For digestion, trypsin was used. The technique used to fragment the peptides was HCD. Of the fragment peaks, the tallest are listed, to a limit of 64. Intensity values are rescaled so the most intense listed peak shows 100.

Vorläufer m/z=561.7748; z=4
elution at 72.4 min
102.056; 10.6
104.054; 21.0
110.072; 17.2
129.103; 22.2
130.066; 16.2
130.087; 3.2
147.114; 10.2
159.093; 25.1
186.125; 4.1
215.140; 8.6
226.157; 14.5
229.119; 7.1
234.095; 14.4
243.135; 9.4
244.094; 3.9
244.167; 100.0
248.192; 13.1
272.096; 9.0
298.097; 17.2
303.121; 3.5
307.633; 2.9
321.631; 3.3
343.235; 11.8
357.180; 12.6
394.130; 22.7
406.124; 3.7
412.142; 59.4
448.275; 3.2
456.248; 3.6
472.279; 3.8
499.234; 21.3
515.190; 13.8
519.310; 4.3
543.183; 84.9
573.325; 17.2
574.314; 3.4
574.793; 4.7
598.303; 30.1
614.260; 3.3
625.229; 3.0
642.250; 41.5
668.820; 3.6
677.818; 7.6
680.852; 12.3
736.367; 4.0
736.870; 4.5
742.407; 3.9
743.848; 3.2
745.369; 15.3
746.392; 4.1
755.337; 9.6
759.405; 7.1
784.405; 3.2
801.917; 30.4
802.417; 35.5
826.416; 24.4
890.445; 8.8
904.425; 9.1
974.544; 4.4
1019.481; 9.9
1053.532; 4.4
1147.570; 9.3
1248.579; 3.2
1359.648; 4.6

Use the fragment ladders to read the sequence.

With m/z 561.7748 and charge 4+, the precursor has a neutral mass of 2243.070 Da.

y fragments, read from the C-terminus, starting with one water and one proton (19.018):
y1 147.114: +128.096 = K
y2 244.167: +97.053 = P
y3 343.235: +99.068 = V
y4 472.279: +129.044 = E
y5 573.325: +101.046 = T
y6 759.405: +186.080 = W
y7 890.445: +131.040 = M
y8 1019.481: +129.036 = E
MH+ exceeds the last y ion by 1224.60, corresponding to an open gap

From a start of one proton (1.007), the b ions read from the N-terminal end:
b2 298.097: +297.090 = a gap that could be C(+57.02) + H
b3 412.142: +114.045 = N
b4 543.183: +131.041 = M
b5 642.250: +99.067 = V
b6 755.337: +113.087 = L/I

Across the two ladders, b 755.337 to the complement of y 1019.481: 470.27 = an open gap

Partial sequence: [297.090]NMVL[470.27]EMWTEVPK. Any L could be I.

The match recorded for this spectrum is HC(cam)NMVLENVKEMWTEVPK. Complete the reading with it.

Gap 297.090 -> HC(cam) (297.090)
Gap 470.27 -> ENVK (470.249)
Total: 2243.054 Da calculated, 2243.070 Da from the precursor.

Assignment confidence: 0.99
Identified fragments:
| m/z | ion |
|---|---|
| 244.17 | y2 |
| 543.18 | b4 |
| 412.14 | b3 |
| 642.25 | b5 |
| 802.42 | y13^2 iso1 |
| 801.92 | y13^2 |
| 159.09 | imm(W) |
| 394.13 | b3-H2O |
| 129.10 | y1-H2O |
| 104.05 | imm(M) |
| 110.07 | imm(H) |
| 298.10 | b2 |
| 573.33 | y5 |
| 745.37 | y12^2 |
| 226.16 | y2-H2O |
| 515.19 | a4 |
| 357.18 | internal LEN |
| 680.85 | y11^2 |
| 343.24 | y3 |
| 102.06 | imm(E) |
| 147.11 | y1 |
| 1019.48 | y8 |
| 755.34 | b6 |
| 243.14 | internal LE |
| 272.10 | b4^2 |
| 890.45 | y7 |
| 215.14 | internal LE-CO |
| 677.82 | b11^2 |
| 759.41 | y6 |
| 229.12 | internal EV |
| 736.87 | y12-NH3^2 |
| 736.37 | y12-H2O^2 |
| 244.09 | internal EN |
| 472.28 | y4 |
| 406.12 | internal C(cam)NM |
| 456.25 | internal VLEN |
| 668.82 | b11-H2O^2 |
| 321.63 | b5^2 |
| 614.26 | a5 |
| 130.09 | y1-NH3 |
| 625.23 | b5-NH3 |